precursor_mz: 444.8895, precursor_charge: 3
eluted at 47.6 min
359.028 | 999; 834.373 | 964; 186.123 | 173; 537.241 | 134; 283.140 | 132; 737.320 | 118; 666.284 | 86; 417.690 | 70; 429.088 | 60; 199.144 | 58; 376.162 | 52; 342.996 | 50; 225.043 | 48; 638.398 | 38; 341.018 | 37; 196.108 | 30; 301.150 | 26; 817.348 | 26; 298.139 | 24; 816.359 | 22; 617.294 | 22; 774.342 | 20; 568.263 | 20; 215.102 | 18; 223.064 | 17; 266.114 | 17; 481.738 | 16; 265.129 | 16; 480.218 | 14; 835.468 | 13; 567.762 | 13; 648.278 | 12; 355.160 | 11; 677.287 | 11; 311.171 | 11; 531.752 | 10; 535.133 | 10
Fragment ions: 480.218 = y_3, 537.241 = y_4, 666.284 = y_5, 737.320 = y_6, 834.373 = y_7, 417.690 = y_7++, 481.738 = y_8++, 567.762 = y_10++, 617.294 = y_11++, 199.144 = b_2, 376.162 = y_2-NH3, 648.278 = y_5-H2O, 816.359 = y_7-H2O, 817.348 = y_7-NH3, 186.123 = internal-GK, 215.102 = internal-VD, 298.139 = internal-PAE, 301.150 = internal-DGK, 355.160 = internal-PAEG
Ranked matches:
- VVDGKPAEGSW[+31.9898]R (90%)
Modifications: dioxidation on W11
Molecular formula: C57H89N17O20
Error: -0.2 ppm
Share of listed intensity explained: 55%
Bond coverage: 8 of 11
Taxon: Chlorobaculum tepidum
Order not fixed by the main ion series: D3-G4, S10-R12

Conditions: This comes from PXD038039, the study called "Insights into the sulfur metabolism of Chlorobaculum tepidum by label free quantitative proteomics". Taxonomy: Chlorobaculum tepidum TLS. Sample conditions: material: whole cell lysate; time: 40 hours post incubation. The peptides come from proteins digested with trypsin. Ions fragmented via HCD.